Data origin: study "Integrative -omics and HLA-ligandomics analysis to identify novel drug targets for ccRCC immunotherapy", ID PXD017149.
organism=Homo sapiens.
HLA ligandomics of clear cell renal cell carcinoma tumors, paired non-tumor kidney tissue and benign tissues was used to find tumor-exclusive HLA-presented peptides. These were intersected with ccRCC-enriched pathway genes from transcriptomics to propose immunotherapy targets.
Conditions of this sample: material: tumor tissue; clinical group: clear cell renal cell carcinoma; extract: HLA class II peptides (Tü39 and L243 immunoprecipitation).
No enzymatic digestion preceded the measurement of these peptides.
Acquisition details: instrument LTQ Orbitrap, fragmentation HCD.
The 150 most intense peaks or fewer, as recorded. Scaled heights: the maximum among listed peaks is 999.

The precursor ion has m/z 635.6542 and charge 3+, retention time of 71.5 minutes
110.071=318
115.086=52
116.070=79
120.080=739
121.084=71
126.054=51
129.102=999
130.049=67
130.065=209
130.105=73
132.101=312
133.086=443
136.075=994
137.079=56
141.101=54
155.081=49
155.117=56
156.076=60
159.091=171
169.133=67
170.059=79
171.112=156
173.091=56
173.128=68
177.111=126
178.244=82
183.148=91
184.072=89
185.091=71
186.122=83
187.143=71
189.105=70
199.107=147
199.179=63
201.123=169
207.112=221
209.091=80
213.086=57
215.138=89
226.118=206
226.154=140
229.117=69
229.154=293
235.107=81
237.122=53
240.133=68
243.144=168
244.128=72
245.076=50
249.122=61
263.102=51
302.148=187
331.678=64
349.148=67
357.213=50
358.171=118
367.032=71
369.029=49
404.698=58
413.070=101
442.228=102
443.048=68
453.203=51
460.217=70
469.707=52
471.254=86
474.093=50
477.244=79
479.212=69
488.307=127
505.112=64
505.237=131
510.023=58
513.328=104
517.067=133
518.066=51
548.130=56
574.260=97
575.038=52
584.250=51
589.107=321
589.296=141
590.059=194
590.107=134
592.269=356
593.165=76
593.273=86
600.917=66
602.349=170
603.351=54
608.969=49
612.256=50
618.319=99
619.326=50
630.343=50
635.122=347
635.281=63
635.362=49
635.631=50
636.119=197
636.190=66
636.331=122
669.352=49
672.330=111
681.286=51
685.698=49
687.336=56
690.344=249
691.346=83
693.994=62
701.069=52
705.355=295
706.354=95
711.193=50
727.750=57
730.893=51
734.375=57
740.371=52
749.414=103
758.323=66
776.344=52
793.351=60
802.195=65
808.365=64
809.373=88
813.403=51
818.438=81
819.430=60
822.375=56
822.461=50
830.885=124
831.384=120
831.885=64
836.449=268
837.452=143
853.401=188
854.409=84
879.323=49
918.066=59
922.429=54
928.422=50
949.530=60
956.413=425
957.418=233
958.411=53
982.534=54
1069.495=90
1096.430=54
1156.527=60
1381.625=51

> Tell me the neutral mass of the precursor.
The expression (m/z − 1.00728) × 3 evaluates to 1903.941 Da.

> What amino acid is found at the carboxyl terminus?
Residue: leucine or isoleucine (L/I).

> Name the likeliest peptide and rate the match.
TPKDFTYCISFNKDLL
Match probability: 99%
Competing matches: -

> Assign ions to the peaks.
120.080  immonium F
121.084  immonium F iso1
132.101  y1
136.075  immonium Y
137.079  immonium Y iso1
171.112  a2
199.107  b2
349.148  int SFN
357.213  int KDL
358.171  int NKD
442.228  b4
469.707  b8-H2O++
471.254  int NKDL
477.244  int SFNK
488.307  y4
505.237  int FNKD
589.296  b5
602.349  y5
603.351  y5 iso1
672.330  b6-H2O
690.344  b6
691.346  b6 iso1
749.414  y6
818.438  y7-H2O
822.375  b14-NH3++
830.885  b14++
831.384  b14++ iso1
831.885  b14++ iso2
836.449  y7
837.452  y7 iso1
853.401  b7
854.409  b7 iso1
928.422  a8
949.530  y8
956.413  b8
957.418  b8 iso1
1069.495  b9
1156.527  b10

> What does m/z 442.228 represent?
mz=442.228; ion=b4; description=the first 4 residues (TPKD), charge 1+

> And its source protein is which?
HLA class II histocompatibility antigen, DM beta chain (HLA-DMB, P28068), residues 36 to 51.

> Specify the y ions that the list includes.
y1, y4, y5, y6, y7 and y8.